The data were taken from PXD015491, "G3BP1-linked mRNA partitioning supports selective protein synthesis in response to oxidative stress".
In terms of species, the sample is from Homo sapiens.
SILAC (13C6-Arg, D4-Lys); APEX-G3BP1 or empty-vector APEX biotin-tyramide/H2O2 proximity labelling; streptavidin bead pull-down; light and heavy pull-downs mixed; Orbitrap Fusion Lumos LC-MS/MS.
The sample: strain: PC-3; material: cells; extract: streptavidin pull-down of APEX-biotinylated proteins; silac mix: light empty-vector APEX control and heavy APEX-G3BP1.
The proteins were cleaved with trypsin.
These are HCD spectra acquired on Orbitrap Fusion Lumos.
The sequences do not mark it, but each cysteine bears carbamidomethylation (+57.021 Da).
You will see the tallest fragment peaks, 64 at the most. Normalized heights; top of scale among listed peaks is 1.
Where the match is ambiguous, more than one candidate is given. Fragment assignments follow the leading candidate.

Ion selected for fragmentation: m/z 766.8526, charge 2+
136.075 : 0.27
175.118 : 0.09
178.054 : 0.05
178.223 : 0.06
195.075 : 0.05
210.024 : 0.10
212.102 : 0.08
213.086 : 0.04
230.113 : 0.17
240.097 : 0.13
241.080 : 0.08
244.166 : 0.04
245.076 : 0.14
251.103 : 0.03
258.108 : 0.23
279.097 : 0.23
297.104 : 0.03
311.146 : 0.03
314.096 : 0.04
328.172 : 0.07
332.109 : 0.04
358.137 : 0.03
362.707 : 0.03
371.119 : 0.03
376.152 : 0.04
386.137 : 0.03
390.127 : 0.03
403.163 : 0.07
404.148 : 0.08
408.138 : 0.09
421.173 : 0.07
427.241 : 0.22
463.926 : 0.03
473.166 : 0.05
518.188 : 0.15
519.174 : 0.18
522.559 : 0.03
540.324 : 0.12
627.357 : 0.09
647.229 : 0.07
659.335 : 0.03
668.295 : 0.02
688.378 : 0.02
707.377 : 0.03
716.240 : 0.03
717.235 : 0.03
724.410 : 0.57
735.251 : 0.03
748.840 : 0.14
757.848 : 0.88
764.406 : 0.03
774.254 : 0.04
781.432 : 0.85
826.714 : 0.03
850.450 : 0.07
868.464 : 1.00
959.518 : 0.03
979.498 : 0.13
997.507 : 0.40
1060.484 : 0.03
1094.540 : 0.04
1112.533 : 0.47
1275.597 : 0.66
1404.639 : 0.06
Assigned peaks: 175.118 -> y1 +R; 328.172 -> y2 +H[Oxidation]; 427.241 -> y3 +V; 540.324 -> y4 +I; 627.357 -> y5 +S; 724.410 -> y6 +P; 362.707 -> y6(2+); 781.432 -> y7 +G; 868.464 -> y8 +S; 997.507 -> y9 +E; 1112.533 -> y10 +D; 1275.597 -> y11 +Y; 1404.639 -> y12 +E; 258.108 -> b2 +QE; 421.173 -> b3 +Y; 311.146 -> y2-NH3; 707.377 -> y6-NH3; 764.406 -> y7-NH3; 850.450 -> y8-H2O; 979.498 -> y9-H2O; 240.097 -> b2-H2O; 241.080 -> b2-NH3; 403.163 -> b3-H2O; 404.148 -> b3-NH3; 518.188 -> b4-H2O; 519.174 -> b4-NH3; 647.229 -> b5-H2O; 735.251 -> b6-NH3; 230.113 -> a2; 757.848 -> p-H2O(2+); 245.076 -> internal-DE; 251.103 -> internal-YD-CO; 279.097 -> internal-YD; 314.096 -> internal-DES-H2O; 332.109 -> internal-DES; 390.127 -> internal-EYD-H2O; 408.138 -> internal-EYD; 136.075 -> immonium Y
Ranking:
1. QEYDESGPSIVH[Oxidation]R 0.90
Mods: oxidation on H12
Formula: C64H97N19O25
Calculated mass: 1531.6903 Da
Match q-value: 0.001
Precursor neutral mass: 1531.691 Da
Stretches of unproven order: none